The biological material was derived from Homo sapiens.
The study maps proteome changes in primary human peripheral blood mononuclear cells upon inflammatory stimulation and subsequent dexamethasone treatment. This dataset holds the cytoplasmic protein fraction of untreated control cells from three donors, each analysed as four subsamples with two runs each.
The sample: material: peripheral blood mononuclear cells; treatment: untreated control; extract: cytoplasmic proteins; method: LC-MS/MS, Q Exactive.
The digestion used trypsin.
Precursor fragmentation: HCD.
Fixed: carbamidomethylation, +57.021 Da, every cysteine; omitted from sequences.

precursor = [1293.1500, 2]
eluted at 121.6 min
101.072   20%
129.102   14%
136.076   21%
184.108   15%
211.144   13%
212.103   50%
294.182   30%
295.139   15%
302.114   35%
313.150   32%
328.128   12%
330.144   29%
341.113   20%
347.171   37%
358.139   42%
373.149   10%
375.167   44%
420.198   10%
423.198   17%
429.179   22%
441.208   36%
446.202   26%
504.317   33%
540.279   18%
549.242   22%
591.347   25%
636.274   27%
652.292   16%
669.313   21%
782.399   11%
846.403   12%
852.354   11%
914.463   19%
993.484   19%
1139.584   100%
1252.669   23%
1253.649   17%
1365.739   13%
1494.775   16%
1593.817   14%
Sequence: (+42.01)-M(+15.99)QYAPNTQVEILPQGHESPIFK - fairly high, 90%
Mods: acetylation on the N-terminus and oxidation on M1; Error: +8.6 ppm; Explained intensity: 54%; Cleavages seen: 8 of 21; Species: Homo sapiens; Observed mass: 2584.285 Da; Residues the ladder does not order: M1-V9, P13-Q14, G15-E17, P19-I20, F21-K22
Matched peaks:
101.072 → imm Q
129.102 → y1-H2O
136.076 → imm Y
294.182 → y2
295.139 → int PNT-H2O
313.150 → int PNT
420.198 → int PQGH
441.208 → int PNTQ
446.202 → int YAPN
504.317 → y4
540.279 → int PNTQV
549.242 → int PQGHE
591.347 → y5
636.274 → int PQGHES
669.313 → int PNTQVE
914.463 → y8
1139.584 → y10
1252.669 → y11
1365.739 → y12
1494.775 → y13